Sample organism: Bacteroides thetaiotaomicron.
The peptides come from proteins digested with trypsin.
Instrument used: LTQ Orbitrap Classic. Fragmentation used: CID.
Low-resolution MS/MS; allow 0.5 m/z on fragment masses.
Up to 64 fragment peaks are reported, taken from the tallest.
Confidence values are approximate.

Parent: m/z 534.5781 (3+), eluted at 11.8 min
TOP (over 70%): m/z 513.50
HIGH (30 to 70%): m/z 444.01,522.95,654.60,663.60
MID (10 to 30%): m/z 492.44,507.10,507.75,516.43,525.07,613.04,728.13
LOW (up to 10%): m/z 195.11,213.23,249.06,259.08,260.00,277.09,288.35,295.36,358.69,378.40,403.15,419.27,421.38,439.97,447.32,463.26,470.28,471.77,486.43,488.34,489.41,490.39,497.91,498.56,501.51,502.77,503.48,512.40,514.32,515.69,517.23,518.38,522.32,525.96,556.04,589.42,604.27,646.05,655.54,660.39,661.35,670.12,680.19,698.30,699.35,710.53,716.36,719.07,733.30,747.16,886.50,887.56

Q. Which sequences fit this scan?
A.
1) M(ox)ETNSHPEAAASNVK	0.99

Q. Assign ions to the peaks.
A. 447.32 y4, 589.42 y6, 660.39 y7, 886.50 y9, 444.01 y9²⁺, 512.40 y10²⁺, 556.04 y11²⁺, 663.60 y13²⁺, 728.13 y14²⁺, 277.09 b2, 492.44 b4, 716.36 b6, 507.10 b9²⁺, 654.60 y13-H2O²⁺, 259.08 b2-H2O, 698.30 b6-H2O, 613.04 y12²⁺ or b12-H2O²⁺, 661.35 y7 iso1, 699.35 b6-H2O iso1, 887.56 y9 iso1